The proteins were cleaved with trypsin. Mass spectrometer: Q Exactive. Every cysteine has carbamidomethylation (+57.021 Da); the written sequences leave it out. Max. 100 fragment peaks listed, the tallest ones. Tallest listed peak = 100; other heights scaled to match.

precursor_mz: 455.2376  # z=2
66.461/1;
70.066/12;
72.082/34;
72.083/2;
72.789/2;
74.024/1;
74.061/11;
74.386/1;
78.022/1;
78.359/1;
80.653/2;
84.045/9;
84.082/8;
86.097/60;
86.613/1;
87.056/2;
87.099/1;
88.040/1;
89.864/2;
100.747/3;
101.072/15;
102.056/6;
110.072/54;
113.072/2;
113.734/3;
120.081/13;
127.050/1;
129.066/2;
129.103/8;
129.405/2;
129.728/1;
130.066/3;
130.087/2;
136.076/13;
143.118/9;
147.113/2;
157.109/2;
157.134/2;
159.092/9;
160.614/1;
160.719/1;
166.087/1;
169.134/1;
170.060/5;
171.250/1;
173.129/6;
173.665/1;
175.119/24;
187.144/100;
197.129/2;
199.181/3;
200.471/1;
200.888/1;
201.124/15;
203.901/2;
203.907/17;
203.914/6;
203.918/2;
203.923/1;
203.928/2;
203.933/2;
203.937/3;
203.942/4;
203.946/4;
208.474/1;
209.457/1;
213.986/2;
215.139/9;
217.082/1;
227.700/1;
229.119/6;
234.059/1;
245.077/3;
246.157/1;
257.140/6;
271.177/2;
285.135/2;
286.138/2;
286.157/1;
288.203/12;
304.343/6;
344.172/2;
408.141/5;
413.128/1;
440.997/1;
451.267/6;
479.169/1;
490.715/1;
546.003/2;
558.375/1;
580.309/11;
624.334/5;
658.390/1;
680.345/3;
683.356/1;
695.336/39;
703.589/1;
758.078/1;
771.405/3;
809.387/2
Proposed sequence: TLDEYLR (98%)
Mods: none
Calculated mass: 908.4603 Da
Mass error: +0.3 ppm
Cleavages seen: 5 of 6
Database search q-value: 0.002
Measured neutral mass: 908.461 Da
Assignments: 175.119 (y1), 288.203 (y2), 451.267 (y3), 580.309 (y4), 695.336 (y5), 215.139 (b2), 157.109 (y1-H2O), 271.177 (y2-NH3), 197.129 (b2-H2O), 74.061 (a1), 187.144 (a2), 201.124 (internal-LD-CO), 217.082 (internal-DE-CO), 229.119 (internal-LD), 245.077 (internal-DE), 408.141 (internal-DEY), 84.045 (immonium E-H2O), 86.097 (immonium L/I), 88.040 (immonium D), 102.056 (immonium E), 136.076 (immonium Y), 87.099 (immonium L/I 13C)